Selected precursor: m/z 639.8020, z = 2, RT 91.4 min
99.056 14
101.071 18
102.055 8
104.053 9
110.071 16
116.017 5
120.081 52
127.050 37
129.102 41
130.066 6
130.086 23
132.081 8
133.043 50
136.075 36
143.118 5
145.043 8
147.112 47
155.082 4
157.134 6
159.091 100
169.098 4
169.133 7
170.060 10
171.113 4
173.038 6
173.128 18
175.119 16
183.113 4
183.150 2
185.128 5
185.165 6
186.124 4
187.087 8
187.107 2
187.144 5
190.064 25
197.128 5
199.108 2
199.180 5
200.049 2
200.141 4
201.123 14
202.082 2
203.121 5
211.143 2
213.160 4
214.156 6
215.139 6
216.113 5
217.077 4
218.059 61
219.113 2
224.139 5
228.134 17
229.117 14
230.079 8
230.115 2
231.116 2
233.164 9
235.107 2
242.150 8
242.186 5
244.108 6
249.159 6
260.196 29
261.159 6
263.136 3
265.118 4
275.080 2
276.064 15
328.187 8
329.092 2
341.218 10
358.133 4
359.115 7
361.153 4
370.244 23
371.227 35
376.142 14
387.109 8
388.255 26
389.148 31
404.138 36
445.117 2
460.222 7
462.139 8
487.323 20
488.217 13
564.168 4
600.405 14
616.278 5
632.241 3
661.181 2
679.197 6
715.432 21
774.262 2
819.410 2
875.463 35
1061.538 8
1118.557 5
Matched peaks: 147.112 is y1, 260.196 is y2, 388.255 is y3, 487.323 is y4, 600.405 is y5, 715.432 is y6, 875.463 is y7, 1061.538 is y8, 1118.557 is y9, 218.059 is b2, 404.138 is b3, 564.168 is b4, 679.197 is b5, 129.102 is y1-H2O, 130.086 is y1-NH3, 242.186 is y2-H2O, 370.244 is y3-H2O, 371.227 is y3-NH3, 200.049 is b2-H2O, 661.181 is b5-H2O, 774.262 is b6-H2O, 133.043 is a1, 190.064 is a2, 376.142 is a3, 185.165 is int(LV-CO), 200.141 is int(VQ-CO), 201.123 is int(DL-CO), 213.160 is int(LV), 214.156 is int(QL-CO), 216.113 is int(GW-CO), 228.134 is int(VQ), 229.117 is int(DL), 242.150 is int(QL), 244.108 is int(GW), 276.064 is int(C(cam)D), 328.187 is int(DLV), 341.218 is int(LVQ), 389.148 is int(C(cam)DL), 488.217 is int(C(cam)DLV), 101.071 is imm. Q, 159.091 is imm. W
Best candidate: C(cam)GWC(cam)DLVQLK [99%]
Monoisotopic mass: 1277.5897 Da | Share of listed intensity explained: 65% | Measured neutral mass: 1277.589 Da

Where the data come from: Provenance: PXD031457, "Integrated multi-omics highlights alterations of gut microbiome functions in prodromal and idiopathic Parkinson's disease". The sample: organism: human gut metagenome; material: feces. Proteins were digested with trypsin. Run on Q Exactive HF.